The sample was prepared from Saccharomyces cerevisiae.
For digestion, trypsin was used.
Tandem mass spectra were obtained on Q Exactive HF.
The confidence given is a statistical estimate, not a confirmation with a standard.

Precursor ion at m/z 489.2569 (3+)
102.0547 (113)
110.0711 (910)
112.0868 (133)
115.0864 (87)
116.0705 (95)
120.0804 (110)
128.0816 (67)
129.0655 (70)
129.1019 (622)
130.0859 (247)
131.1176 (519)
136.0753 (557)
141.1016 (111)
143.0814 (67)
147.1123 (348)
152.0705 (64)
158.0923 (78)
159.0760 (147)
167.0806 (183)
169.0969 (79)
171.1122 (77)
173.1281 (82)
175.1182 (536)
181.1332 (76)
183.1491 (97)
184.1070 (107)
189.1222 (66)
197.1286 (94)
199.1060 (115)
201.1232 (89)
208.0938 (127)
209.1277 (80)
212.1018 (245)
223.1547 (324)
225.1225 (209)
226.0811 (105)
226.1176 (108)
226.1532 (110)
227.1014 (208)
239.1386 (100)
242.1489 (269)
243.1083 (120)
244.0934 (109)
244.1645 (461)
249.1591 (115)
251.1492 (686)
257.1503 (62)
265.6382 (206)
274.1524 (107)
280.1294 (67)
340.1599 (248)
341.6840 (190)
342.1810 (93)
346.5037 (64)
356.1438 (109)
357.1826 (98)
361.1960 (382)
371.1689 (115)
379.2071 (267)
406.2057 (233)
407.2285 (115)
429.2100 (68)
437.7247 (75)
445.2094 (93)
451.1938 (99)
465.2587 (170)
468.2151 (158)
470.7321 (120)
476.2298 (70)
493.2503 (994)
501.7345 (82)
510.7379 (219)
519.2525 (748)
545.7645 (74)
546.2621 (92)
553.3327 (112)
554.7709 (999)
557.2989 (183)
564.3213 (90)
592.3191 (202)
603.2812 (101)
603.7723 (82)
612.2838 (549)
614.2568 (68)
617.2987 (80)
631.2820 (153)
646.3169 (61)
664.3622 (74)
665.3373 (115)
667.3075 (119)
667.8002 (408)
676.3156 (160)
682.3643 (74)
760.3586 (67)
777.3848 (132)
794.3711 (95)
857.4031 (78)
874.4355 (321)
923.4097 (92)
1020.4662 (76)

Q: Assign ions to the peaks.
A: 110.0711 = immonium H | 129.1019 = y1-H2O+ | 130.0859 = y1-NH3+ | 136.0753 = immonium Y | 147.1123 = y1+ | 223.1547 = a2+ | 226.1532 = y2-H2O+ | 244.1645 = y2+ | 251.1492 = b2+ | 340.1599 = int PNQ | 361.1960 = b3-H2O+ | 371.1689 = int NQQ | 379.2071 = b3+ | 407.2285 = y3+ | 429.2100 = y7-NH3++ | 437.7247 = y7++ | 465.2587 = a4+ | 468.2151 = int PNQQ | 493.2503 = b4+ | 564.3213 = a5+ | 592.3191 = b5+ | 603.2812 = b10-NH3++ | 631.2820 = int PNQQY | 646.3169 = y5-NH3+ | 760.3586 = y6-NH3+ | 777.3848 = y6+ | 874.4355 = y7+

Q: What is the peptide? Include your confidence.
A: HLQNVPNQQYPK [99%]

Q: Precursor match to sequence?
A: The theoretical value, m/z 489.2564, yields a relative error of +1.0 ppm.

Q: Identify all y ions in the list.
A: y1, y2, y3, y6 and y7.

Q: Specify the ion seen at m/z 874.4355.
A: m/z 874.4355 is due to y7+, that is, the last 7 residues (PNQQYPK), charge 1+.

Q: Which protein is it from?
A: Serine/threonine-protein kinase CLA4 (CLA4, P48562), residues 334 to 345.